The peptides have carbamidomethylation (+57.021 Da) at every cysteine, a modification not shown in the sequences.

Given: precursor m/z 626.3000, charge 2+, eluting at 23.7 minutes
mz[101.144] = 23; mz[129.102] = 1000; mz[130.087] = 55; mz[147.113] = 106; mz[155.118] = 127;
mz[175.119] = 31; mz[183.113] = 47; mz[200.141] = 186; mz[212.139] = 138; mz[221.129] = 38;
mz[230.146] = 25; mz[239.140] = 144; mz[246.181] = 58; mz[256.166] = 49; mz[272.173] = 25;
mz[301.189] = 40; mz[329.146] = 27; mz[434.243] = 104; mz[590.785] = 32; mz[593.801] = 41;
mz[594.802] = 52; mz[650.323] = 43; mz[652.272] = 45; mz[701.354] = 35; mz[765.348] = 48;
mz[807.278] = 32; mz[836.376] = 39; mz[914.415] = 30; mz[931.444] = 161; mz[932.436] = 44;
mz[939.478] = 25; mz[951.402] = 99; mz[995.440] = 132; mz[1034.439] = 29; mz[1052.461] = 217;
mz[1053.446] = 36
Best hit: AKTN[Deamidated]ADTDGMVK (98%)
Mods: deamidation on N4 | Formula: C50H86N14O21S | Theoretical neutral mass: 1250.5813 Da | Error: +3.3 ppm | Backbone bonds with an ion: 9 of 11 | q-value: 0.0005 | Residues the ladder does not order: T7-D8, G9-M10
Assigned peaks:
ion	m/z
y1-H2O	129.102
y10	1052.461
b2	200.141
y1	147.113
y4	434.243
y9	951.402
y2	246.181
y1-NH3	130.087
y7	765.348
b2-NH3	183.113
y6	650.323
b3	301.189
y8	836.376
y11^2	590.785
y10-H2O	1034.439

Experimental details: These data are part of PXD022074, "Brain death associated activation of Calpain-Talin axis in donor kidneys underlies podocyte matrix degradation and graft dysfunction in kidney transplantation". This sample is of Homo sapiens origin. Sample conditions: run type: fraction series; material: kidney cortex biopsy, pooled; fraction: gel slice 13. Peptides were produced with trypsin as the protease. Spectrometer: Q Exactive HF.